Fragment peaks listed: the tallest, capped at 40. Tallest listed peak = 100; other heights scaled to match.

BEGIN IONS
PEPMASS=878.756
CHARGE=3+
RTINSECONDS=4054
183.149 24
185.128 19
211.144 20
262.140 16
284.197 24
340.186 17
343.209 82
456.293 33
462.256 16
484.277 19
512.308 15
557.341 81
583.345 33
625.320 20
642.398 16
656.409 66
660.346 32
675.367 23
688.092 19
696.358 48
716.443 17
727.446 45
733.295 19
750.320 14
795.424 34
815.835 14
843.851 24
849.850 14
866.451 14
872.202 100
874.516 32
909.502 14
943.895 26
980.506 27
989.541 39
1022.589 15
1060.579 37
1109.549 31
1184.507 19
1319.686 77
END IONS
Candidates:
1) FNSGTGWPSFYAPLENAVAYTVDK (90%)
Modifications: none; Theoretical neutral mass: 2633.2438 Da; Share of listed intensity explained: 28%; Cleavages seen: 9 of 23; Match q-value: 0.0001; Protein match: peptide-methionine (R)-S-oxide reductase (sll1680, P72779); Location: 108-131; Species: Synechocystis sp.; Residues whose order the peaks leave open: F1-W7, P8-A12, P13-L14, N16-A17, T21-V22, D23-K24
Assignments:
1319.686,y_12
696.358,y_6
795.424,y_7
660.346,y_12++
1109.549,y_10
980.506,y_9
625.320,y_5
733.295,b_7-NH3
340.186,PLE internal
262.140,y_2
462.256,y_4
750.320,b_7

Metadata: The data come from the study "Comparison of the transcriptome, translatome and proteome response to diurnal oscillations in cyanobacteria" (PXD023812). The sample originates from Synechocystis sp. PCC 6803 substr. GT-I. Experimental condition: strain: PCC 6803 substrain GT-I; material: cells; medium: BG-11; setting: turbidostat photobioreactor, artificial day-night light regime, 7% CO2. Cleavage enzyme: trypsin. The instrument in this experiment was Q Exactive HF; ions were fragmented by HCD.